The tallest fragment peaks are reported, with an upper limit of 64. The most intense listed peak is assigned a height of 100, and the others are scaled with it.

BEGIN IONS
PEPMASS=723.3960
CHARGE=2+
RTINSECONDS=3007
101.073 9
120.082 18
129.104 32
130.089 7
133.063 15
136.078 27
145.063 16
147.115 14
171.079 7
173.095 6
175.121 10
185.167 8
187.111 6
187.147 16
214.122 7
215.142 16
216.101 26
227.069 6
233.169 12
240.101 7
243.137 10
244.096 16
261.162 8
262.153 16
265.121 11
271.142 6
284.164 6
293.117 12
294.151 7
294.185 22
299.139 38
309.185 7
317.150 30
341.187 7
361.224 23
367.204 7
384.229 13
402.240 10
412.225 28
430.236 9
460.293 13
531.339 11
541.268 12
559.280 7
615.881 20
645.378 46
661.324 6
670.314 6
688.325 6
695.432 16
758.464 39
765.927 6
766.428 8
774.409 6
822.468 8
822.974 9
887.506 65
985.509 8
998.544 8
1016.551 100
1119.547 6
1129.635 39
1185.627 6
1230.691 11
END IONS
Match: SGATLEEINAVVSR [confident, 99%]
Modifications: none
Elemental formula: C60H104N18O23
Precursor mass error: +17.5 ppm
Share of listed intensity explained: 62%
Backbone bonds with an ion: 11 of 13
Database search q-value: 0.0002
Protein's organism: Carnobacterium maltaromaticum
Measured neutral mass: 1444.777 Da
Order not fixed by the main ion series: S1-G2, N9-A10
Fragment matches:
175.12,y1
262.15,y2
361.22,y3
460.29,y4
645.38,y6
758.46,y7
887.51,y8
1016.55,y9
1129.64,y10
1230.69,y11
145.06,b2
216.10,b3
317.15,b4
430.24,b5
559.28,b6
688.33,b7
998.54,y9-H2O
299.14,b4-H2O
412.23,b5-H2O
541.27,b6-H2O
670.31,b7-H2O
402.24,a5
173.10,AT internal
187.11,VS internal
187.15,TL-CO internal
215.14,TL internal
243.14,LE internal
384.23,NAVV internal

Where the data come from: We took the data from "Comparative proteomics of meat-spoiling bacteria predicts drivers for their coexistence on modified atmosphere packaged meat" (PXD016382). Conditions of this sample: material: bacterial cells; medium: meat simulation medium; time: exponential growth phase. Digest: trypsin. Fragment spectra were generated by HCD and measured on Q Exactive HF-X.